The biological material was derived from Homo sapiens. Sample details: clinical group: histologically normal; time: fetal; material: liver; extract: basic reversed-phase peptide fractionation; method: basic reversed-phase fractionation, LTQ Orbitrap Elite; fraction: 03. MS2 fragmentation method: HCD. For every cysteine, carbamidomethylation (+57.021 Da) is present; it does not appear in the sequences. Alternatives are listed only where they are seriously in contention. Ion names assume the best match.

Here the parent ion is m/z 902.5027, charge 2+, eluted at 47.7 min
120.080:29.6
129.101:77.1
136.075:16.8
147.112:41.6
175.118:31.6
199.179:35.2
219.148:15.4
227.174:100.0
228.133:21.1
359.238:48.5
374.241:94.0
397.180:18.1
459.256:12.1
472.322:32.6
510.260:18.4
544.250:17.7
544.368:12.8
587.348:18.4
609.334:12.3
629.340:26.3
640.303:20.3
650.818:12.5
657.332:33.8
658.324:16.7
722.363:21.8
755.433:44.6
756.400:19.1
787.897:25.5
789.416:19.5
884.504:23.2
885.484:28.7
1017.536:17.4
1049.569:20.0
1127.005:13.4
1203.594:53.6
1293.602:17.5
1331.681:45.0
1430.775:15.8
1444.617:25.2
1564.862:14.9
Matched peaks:
147.112 → y1
587.348 → y5
755.433 → y7
1017.536 → y9
1203.594 → y11
1430.775 → y13
789.416 → y14^2+
227.174 → b2
374.241 → b3
1049.569 → b9
609.334 → b11^2+
1331.681 → b12
129.101 → y1-H2O
884.504 → b8-H2O
885.484 → b8-NH3
657.332 → b12-H2O^2+
199.179 → a2
228.133 → internal NI
397.180 → internal PANN
120.080 → imm F
Proposed peptide: ILFVKGEDFPANNIVK - 99%
Modified residues: none | Precursor error: -1.2 ppm | Share of listed intensity explained: 64% | Bonds covered: 8 of 15 | Precursor neutral mass: 1802.991 Da